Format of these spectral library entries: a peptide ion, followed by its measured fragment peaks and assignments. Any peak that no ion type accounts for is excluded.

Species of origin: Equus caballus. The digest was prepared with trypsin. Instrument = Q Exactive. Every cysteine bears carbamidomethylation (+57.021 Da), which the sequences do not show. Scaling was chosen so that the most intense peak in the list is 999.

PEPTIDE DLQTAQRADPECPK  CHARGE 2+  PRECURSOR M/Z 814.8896
> 101.072[228] (imm(Q))
> 129.102[280] (y1-H2O)
> 133.043[169] (imm(C(cam)))
> 147.113[303] (y1)
> 201.124[307] (a2)
> 226.155[228] (y2-H2O)
> 227.102[117] (internal PE)
> 229.119[100] (b2)
> 244.166[783] (y2)
> 387.133[239] (internal PEC)
> 404.197[320] (y3)
> 630.293[665] (y5)
> 884.456[159] (b8)
> 999.486[999] (b9)
> 1197.580[102] (a11)
> 1225.582[242] (b11)
> 1272.597[94] (y11)
> 1357.615[111] (a12)
> 1385.616[218] (b12)
Confidence: 99%

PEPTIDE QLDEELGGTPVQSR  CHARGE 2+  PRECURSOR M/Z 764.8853
> 102.055[153] (imm(E))
> 175.119[159] (y1)
> 197.129[269] (internal PV)
> 214.155[352] (a2)
> 224.140[120] (b2-H2O)
> 225.123[130] (b2-NH3)
> 245.077[375] (internal DE)
> 339.167[119] (b3-H2O)
> 340.150[221] (b3-NH3)
> 374.120[153] (internal DEE)
> 586.333[303] (y5)
> 597.250[113] (b5-H2O)
> 744.403[244] (y7)
> 755.880[148] (precursor-H2O 2+)
> 801.423[999] (y8)
> 914.505[351] (y9)
> 1043.546[174] (y10)
> 1287.630[243] (y12)
Confidence: 99%